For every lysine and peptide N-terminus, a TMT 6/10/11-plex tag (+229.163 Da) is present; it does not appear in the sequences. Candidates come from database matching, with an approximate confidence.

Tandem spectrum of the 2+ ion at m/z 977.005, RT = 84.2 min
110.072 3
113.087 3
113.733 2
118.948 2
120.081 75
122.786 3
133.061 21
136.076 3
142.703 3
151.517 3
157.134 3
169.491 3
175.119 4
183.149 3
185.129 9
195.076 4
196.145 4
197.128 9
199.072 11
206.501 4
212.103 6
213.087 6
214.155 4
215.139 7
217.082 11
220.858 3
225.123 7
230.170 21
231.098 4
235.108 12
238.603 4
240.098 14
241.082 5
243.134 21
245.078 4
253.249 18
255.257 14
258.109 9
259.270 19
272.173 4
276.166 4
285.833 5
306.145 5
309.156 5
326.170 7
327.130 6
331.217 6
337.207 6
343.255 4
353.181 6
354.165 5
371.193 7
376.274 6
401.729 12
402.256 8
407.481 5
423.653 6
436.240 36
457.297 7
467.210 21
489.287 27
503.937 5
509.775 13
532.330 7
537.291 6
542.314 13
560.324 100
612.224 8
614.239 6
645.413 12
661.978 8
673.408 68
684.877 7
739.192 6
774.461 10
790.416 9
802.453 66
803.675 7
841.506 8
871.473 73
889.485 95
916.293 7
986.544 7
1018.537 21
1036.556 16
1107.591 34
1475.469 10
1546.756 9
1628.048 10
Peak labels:
| m/z | ion |
|---|---|
| 133.061 | y1 +N |
| 331.217 | b1 +T |
| 402.256 | b2 +A |
| 489.287 | b3 +S |
| 560.324 | b4 +A |
| 673.408 | b5 +I |
| 802.453 | b6 +E |
| 889.485 | b7 +S |
| 1036.556 | b8 +F |
| 1107.591 | b9 +A |
| 217.082 | y2-NH3 |
| 542.314 | b4-H2O |
| 871.473 | b7-H2O |
| 1018.537 | b8-H2O |
| 532.330 | a4 |
| 645.413 | a5 |
| 774.461 | a6 |
| 157.134 | int AI-CO |
| 185.129 | int AI |
| 213.087 | int ET-H2O |
| 215.139 | int IE-CO |
| 225.123 | int IE-H2O |
| 231.098 | int ET |
| 235.108 | int SF |
| 240.098 | int EQ-H2O |
| 243.134 | int IE |
| 258.109 | int EQ |
| 306.145 | int SFA |
| 353.181 | int LEQ-H2O |
| 371.193 | int LEQ |
| 120.081 | imm(F) |
| 230.170 | whole tag |
Call: TASAIESFALEQLETN (secure, 99%)
Theoretical neutral mass: 1951.9941 Da; Explained intensity: 66%; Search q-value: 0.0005; Species: Pisum sativum; Precursor neutral mass: 1951.995 Da; Termini: one end was not made by the enzyme

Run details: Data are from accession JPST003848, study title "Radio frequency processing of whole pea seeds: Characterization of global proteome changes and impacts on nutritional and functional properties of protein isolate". Sampled organism(s): Lathyrus oleraceus subsp. oleraceus. Sample details: material: seed protein isolate. For digestion, trypsin was used. MS instrument: Q Exactive.